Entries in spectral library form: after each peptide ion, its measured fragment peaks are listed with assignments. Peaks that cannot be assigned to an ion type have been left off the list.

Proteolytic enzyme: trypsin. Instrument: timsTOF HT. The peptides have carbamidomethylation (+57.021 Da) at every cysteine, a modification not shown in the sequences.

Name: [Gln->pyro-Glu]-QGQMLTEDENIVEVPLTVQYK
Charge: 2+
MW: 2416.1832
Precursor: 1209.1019
* 428.160 : 38 (b4)
* 438.233 : 185 (y3)
* 537.304 : 64 (y4)
* 539.315 : 30 (int(PLTVQ))
* 541.244 : 152 (b5)
* 624.276 : 37 (b6-H2O)
* 638.357 : 51 (y5)
* 642.290 : 69 (b6)
* 753.318 : 58 (b7-H2O)
* 848.487 : 1000 (y7)
* 947.560 : 63 (y8)
* 1015.398 : 43 (b9)
* 1076.595 : 120 (y9)
* 1175.661 : 146 (y10)
* 1242.532 : 166 (b11)
* 1341.577 : 28 (b12)
* 1569.714 : 55 (b14)
* 2417.178 : 69 (precursor)
$$$$
Estimated probability: 99%

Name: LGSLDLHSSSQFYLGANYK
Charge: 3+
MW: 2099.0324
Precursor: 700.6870
* 424.227 : 93 (y3)
* 552.280 : 713 (y5)
* 554.277 : 311 (b11-H2O 2+)
* 563.273 : 141 (b11 2+)
* 636.823 : 95 (b12 2+)
* 665.362 : 1000 (y6)
* 694.676 : 144 (precursor-H2O 3+)
* 709.345 : 77 (b13-H2O 2+)
* 774.896 : 77 (b14 2+)
* 807.907 : 77 (y14 2+)
* 828.428 : 428 (y7)
* 865.409 : 169 (y15 2+)
* 975.496 : 264 (y8)
* 1244.631 : 148 (a12)
* 1272.624 : 306 (b12)
* 1842.907 : 249 (y16)
* 1912.927 : 167 (y17-NH3)
* 1929.937 : 576 (y17)
* 1986.951 : 835 (y18)
* 2100.034 : 401 (precursor)
$$$$
Estimated probability: 99%